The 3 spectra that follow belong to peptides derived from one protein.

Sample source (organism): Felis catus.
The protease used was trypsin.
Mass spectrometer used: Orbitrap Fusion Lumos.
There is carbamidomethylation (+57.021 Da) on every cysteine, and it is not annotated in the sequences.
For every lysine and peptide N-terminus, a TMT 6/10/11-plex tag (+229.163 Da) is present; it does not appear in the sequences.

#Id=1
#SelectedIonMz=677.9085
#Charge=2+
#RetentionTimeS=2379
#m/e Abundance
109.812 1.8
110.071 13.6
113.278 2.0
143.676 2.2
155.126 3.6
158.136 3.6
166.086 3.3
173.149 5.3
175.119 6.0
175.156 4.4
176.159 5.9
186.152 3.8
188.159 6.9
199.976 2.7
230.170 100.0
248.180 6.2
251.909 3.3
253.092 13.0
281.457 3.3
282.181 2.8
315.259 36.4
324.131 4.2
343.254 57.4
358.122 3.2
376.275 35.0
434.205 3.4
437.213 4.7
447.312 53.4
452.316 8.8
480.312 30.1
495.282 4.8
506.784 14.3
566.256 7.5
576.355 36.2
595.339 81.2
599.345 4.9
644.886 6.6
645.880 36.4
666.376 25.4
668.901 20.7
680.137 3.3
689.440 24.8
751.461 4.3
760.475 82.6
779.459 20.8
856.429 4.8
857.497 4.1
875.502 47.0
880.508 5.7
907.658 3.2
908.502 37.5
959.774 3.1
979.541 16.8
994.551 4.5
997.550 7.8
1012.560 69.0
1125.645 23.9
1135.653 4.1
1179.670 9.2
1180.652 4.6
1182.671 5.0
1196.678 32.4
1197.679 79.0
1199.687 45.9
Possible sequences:
- LHDALEAK: 99%
Identified fragments:
110.071 → imm H
230.170 → tag ion
253.092 → int HD
315.259 → a1
324.131 → int HDA
343.254 → b1
376.275 → y1
437.213 → int HDAL
447.312 → y2
452.316 → a2
480.312 → b2
506.784 → y7++
576.355 → y3
595.339 → b3
666.376 → b4
668.901 → p-H2O++
689.440 → y4
751.461 → a5
760.475 → y5
779.459 → b5
857.497 → y6-H2O
875.502 → y6
880.508 → a6
908.502 → b6
979.541 → b7
994.551 → y7-H2O
1012.560 → y7

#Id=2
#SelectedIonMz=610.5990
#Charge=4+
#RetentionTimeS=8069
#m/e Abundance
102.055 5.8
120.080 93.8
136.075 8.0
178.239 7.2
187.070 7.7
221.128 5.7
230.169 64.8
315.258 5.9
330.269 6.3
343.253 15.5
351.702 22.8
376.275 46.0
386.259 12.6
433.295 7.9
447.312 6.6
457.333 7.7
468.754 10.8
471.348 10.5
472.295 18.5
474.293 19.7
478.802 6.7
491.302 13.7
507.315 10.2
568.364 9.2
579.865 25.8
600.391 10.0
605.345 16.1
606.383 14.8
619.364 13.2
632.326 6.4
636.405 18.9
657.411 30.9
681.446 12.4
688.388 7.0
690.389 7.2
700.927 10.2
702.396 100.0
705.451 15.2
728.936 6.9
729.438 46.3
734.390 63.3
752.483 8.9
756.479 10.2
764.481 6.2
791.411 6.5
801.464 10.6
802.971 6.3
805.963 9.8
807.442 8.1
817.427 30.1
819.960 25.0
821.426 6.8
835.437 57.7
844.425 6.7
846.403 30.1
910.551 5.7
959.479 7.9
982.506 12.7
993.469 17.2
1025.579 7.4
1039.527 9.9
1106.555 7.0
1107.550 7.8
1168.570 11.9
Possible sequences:
- IEFDTFGELKVPNDK: 99%
Identified fragments:
102.055 → imm E
120.080 → imm F
187.070 → int GE
230.169 → tag ion
315.258 → a1
343.253 → b1
351.702 → y4++
376.275 → y1
457.333 → int KV
471.348 → int LK
472.295 → b2
491.302 → y2
579.865 → y6++
600.391 → int ELK
605.345 → y3
619.364 → b3
636.405 → y7++
657.411 → int GELK
700.927 → y8++
702.396 → y4
729.438 → y9++
734.390 → b4
801.464 → y5
802.971 → y10++
807.442 → a5
817.427 → b5-H2O
819.960 → b10++
835.437 → b5
982.506 → b6
1039.527 → b7
1168.570 → b8

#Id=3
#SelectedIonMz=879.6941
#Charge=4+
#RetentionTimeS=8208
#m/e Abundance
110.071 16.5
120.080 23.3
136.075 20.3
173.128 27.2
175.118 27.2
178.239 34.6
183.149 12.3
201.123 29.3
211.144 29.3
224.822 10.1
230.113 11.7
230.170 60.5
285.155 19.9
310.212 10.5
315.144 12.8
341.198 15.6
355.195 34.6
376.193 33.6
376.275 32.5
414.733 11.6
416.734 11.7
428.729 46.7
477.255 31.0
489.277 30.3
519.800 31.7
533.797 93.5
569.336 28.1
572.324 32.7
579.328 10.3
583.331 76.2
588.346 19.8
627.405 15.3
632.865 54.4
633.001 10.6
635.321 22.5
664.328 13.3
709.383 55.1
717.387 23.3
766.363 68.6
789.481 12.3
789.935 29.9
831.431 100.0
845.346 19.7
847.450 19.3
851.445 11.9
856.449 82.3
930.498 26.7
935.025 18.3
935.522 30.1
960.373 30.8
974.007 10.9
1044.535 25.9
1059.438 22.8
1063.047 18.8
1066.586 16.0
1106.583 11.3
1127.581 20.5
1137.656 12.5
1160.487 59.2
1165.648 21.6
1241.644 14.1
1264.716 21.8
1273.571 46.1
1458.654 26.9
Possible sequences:
- LNDHFPLVVWQTGSGTQTNM[Oxidation]NVNEVISNR: 99%
Identified fragments:
110.071 → imm H
120.080 → imm F
173.128 → int IS-CO
175.118 → y1
183.149 → int PL-CO
201.123 → int IS
211.144 → int PL
230.113 → int QT
230.170 → tag ion
310.212 → int PLV
315.144 → int WQ
355.195 → b4++
376.193 → y3
428.729 → b5++
477.255 → b6++
489.277 → y4
533.797 → b7++
572.324 → b3
583.331 → b8++
588.346 → y5
632.865 → b9++
709.383 → b4
717.387 → y6
789.935 → b11++
831.431 → y7
856.449 → b5
930.498 → y8
1044.535 → y9
1066.586 → b7
1127.581 → y10-CH4SO
1137.656 → a8
1165.648 → b8
1264.716 → b9

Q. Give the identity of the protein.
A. Fumarate hydratase, mitochondrial (FH, A0ABI7WHS5).

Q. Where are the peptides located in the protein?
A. IEFDTFGELKVPNDK (74-88), LNDHFPLVVWQTGSGTQTNMNVNEVISNR (154-182), LHDALEAK (236-243).

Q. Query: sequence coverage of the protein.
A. They account for 52 of the protein's 532 residues (10%).